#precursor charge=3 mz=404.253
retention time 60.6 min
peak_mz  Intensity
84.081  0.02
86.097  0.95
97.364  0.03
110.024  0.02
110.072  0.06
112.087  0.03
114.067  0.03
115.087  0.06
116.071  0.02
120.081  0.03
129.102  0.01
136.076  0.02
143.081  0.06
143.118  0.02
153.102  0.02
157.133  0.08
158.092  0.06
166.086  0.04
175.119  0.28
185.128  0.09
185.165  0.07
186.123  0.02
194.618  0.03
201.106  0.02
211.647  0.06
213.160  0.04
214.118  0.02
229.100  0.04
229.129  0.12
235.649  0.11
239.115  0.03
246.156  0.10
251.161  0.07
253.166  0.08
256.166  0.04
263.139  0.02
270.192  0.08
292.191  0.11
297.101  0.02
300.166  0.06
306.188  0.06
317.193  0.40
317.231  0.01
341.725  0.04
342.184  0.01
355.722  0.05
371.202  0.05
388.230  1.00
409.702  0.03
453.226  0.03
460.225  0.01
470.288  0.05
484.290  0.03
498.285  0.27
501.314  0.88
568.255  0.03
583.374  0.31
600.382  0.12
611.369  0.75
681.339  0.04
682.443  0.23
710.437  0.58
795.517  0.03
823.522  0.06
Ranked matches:
* LRPMLVLAAAR (prob. 99%)
Precursor neutral mass: 1209.737 Da
Residues the ladder does not order: L1-R2, P3-M4
Fragment annotation: 86.097 -> imm L/I; 112.087 -> imm R-NH3; 115.087 -> internal AA-CO; 143.081 -> internal AA; 157.133 -> internal LA-CO; 158.092 -> y1-NH3; 175.119 -> y1; 185.128 -> internal LA; 185.165 -> internal LV-CO; 194.618 -> y4++; 201.106 -> internal PM-CO; 213.160 -> internal LV; 214.118 -> internal AAA; 229.100 -> internal PM; 229.129 -> y2-NH3; 246.156 -> y2; 251.161 -> y5++; 253.166 -> b2-NH3; 256.166 -> internal LAA; 270.192 -> b2; 300.166 -> y3-NH3; 306.188 -> b5++; 317.193 -> y3; 342.184 -> internal PML; 355.722 -> b6++; 371.202 -> y4-NH3; 388.230 -> y4; 470.288 -> a4; 484.290 -> y5-NH3; 498.285 -> b4; 501.314 -> y5; 583.374 -> a5; 600.382 -> y6; 611.369 -> b5; 682.443 -> a6; 710.437 -> b6; 823.522 -> b7

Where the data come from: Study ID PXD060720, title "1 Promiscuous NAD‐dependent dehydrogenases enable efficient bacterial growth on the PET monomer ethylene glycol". Source species: Paracoccus denitrificans SD1. The sample: material: cells. Proteolysis: trypsin. Instrument = Orbitrap Exploris 480; fragmentation = HCD.